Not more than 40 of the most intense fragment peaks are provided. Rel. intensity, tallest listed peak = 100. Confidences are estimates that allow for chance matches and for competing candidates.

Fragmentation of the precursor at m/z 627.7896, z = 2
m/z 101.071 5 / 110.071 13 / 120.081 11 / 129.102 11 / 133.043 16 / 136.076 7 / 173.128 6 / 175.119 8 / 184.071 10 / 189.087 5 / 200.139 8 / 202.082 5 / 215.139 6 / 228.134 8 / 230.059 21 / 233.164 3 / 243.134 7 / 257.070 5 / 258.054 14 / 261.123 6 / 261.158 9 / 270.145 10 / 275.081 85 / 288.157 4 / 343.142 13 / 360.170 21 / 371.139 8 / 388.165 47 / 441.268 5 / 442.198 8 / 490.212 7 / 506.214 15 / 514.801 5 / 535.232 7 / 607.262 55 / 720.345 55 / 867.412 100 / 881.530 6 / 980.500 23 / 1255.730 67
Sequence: C[Carbamidomethyl]NIFITGC[Carbamidomethyl]NR, 0.99
Mods: carbamidomethylation on C1 and carbamidomethylation on C8
Molecular formula: C51H83N17O16S2
Calculated mass: 1253.5645 Da
Precursor error: +0.1 ppm
Share of listed intensity explained: 69%
Cleavages seen: 6 of 9
Measured neutral mass: 1253.565 Da
Explained peaks: imm. F = 120.081; a(1) = 133.043; y(1) = 175.119; internal-NI-CO = 200.139; internal-IT = 215.139; internal-NI = 228.134; internal-IF-CO = 233.164; b(2)-H2O = 257.070; b(2)-NH3 = 258.054; internal-IF = 261.158; b(2) = 275.081; a(3) = 360.170; b(3)-NH3 = 371.139; b(3) = 388.165; y(4) = 506.214; b(4) = 535.232; y(5) = 607.262; y(6) = 720.345; y(7) = 867.412; y(8) = 980.500

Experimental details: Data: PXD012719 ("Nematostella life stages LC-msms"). The specimen is from Nematostella vectensis. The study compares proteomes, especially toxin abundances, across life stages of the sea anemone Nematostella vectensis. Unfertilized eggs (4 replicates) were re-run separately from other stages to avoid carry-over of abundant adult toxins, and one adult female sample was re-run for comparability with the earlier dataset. The protease used was trypsin. Run on Q Exactive. Peaks come from MaxQuant's processed lists, in which most multiply charged fragments are given as 1+.